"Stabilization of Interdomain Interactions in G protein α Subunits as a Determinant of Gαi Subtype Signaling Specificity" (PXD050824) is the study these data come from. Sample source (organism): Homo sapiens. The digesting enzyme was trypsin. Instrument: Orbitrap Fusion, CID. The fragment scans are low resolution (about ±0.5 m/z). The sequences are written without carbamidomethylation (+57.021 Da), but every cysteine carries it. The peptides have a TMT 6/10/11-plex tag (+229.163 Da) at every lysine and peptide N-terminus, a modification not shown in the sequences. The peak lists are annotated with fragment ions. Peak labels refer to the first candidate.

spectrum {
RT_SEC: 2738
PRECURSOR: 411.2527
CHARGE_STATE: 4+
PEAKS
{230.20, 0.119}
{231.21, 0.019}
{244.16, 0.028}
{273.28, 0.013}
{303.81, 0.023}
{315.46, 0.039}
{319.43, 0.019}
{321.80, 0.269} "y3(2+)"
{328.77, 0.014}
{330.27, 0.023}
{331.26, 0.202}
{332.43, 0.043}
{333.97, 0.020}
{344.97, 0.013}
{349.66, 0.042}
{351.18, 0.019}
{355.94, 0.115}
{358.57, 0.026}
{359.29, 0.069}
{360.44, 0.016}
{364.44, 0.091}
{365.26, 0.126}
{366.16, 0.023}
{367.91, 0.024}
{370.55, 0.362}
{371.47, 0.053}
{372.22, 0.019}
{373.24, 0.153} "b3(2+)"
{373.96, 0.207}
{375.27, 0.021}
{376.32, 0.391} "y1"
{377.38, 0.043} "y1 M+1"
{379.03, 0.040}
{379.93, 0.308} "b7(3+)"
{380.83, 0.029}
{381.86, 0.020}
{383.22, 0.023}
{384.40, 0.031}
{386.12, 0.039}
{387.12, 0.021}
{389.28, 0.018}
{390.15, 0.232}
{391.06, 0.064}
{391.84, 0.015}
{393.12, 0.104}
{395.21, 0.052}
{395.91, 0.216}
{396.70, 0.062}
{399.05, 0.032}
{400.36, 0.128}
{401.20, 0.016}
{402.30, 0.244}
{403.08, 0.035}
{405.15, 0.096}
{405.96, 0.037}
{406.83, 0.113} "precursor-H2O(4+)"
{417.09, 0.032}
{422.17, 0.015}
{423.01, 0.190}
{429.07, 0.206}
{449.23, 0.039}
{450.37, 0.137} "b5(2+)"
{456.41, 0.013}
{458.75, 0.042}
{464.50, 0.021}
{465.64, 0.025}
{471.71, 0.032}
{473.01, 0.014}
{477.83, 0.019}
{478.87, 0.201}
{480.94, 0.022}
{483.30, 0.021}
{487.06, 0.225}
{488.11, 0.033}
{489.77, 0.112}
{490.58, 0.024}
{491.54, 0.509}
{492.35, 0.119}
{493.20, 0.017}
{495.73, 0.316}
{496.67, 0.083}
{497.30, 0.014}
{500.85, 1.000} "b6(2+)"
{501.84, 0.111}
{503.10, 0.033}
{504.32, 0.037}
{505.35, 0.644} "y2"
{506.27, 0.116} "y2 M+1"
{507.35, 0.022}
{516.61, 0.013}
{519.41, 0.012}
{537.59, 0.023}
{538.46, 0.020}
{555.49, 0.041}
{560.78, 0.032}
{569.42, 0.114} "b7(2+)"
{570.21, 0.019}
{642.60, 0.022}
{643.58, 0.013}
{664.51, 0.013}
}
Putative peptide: ASKPGTHEK - probable
Modifications: only the fixed ones; Precursor error: -0.1 ppm; Cleavages seen: 5 of 8; Protein's organism: Homo sapiens; Measured neutral mass: 1640.982 Da